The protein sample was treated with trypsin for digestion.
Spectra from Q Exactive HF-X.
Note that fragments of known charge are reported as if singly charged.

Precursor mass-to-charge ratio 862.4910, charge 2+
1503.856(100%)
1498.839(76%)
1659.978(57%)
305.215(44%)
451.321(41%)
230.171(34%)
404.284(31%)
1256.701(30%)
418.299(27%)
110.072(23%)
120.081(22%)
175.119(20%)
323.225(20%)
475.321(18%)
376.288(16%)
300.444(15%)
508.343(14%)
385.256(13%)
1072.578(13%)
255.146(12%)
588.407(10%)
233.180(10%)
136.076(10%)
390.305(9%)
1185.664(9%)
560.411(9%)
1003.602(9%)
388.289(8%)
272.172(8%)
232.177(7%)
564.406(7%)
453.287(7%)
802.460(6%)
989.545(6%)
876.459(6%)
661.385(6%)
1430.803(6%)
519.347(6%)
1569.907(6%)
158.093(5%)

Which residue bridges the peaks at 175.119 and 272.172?
The gap equals 97.053 and corresponds to proline (P), which has a residue mass of 97.053.

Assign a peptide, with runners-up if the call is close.
[TMTpro]-VAIM[Oxidation]ITNFELPR
How sure: 99%
Other candidates: -

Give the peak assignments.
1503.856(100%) [unknown]
1498.839(76%) [unknown]
1659.978(57%) [unknown]
305.215(44%) [cleaved tag]
451.321(41%) [unknown]
230.171(34%) [unknown]
404.284(31%) [b1]
1256.701(30%) [y11-CH4SO]
418.299(27%) [unknown]
110.072(23%) [unknown]
120.081(22%) [Imm-F]
175.119(20%) [y1]
323.225(20%) [unknown]
475.321(18%) [b2]
376.288(16%) [a1]
300.444(15%) [unknown]
508.343(14%) [unknown]
385.256(13%) [y3]
1072.578(13%) [y9-CH4SO]
255.146(12%) [y2-NH3]
588.407(10%) [b3]
233.180(10%) [unknown]
136.076(10%) [unknown]
390.305(9%) [unknown]
1185.664(9%) [y10-CH4SO]
560.411(9%) [a3]
1003.602(9%) [unknown]
388.289(8%) [unknown]
272.172(8%) [y2]
232.177(7%) [unknown]
564.406(7%) [unknown]
453.287(7%) [unknown]
802.460(6%) [unknown]
989.545(6%) [y8]
876.459(6%) [y7]
661.385(6%) [unknown]
1430.803(6%) [unknown]
519.347(6%) [unknown]
1569.907(6%) [unknown]
158.093(5%) [y1-NH3]

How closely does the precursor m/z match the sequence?
With a calculated m/z of 862.4904, the error comes to +0.7 ppm.